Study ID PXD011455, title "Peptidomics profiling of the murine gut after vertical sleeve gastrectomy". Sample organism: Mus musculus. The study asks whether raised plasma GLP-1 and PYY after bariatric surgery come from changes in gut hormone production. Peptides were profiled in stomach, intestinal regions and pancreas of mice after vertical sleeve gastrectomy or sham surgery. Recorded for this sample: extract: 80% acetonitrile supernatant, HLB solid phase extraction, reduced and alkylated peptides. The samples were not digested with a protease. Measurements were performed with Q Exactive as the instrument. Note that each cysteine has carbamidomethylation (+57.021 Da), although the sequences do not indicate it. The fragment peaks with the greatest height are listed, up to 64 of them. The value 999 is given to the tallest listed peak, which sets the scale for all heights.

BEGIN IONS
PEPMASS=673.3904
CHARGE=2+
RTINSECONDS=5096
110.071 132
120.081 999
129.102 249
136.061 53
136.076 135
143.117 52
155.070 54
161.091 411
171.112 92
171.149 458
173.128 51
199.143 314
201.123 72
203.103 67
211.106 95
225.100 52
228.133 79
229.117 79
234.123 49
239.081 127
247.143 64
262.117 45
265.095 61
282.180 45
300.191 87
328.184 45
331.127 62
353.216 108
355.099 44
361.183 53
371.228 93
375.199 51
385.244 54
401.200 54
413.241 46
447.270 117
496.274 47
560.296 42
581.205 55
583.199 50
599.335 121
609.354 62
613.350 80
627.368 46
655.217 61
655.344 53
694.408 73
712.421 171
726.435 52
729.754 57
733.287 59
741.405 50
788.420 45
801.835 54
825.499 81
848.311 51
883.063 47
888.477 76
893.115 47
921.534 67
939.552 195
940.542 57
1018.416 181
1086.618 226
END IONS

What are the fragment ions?
* 161.091 = y2 +AA
* 199.143 = b2 +VV
* 300.191 = b3 +T
* 371.228 = b4 +A
* 599.335 = b6 +ID
* 712.421 = b7 +L
* 825.499 = b8 +L
* 939.552 = b9 +N
* 1086.618 = b10 +F
* 282.180 = b3-H2O
* 353.216 = b4-H2O
* 694.408 = b7-H2O
* 921.534 = b9-H2O
* 171.149 = a2
* 143.117 = internal-VA-CO
* 171.112 = internal-VA
* 173.128 = internal-VT-CO
* 201.123 = internal-VT
* 228.133 = internal-LN
* 229.117 = internal-ID
* 234.123 = internal-NF-CO
* 247.143 = internal-FV
* 262.117 = internal-NF
* 361.183 = internal-NFV
* 375.199 = internal-LNF
* 385.244 = internal-VTAI
* 401.200 = internal-TAID
* 120.081 = imm(F)

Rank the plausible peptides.
VVTAIDLLNFVAA
Match confidence: 0.99

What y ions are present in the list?
y2.

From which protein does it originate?
Cystathionine beta-synthase (Cbs, Q91WT9), residues 543 to 555.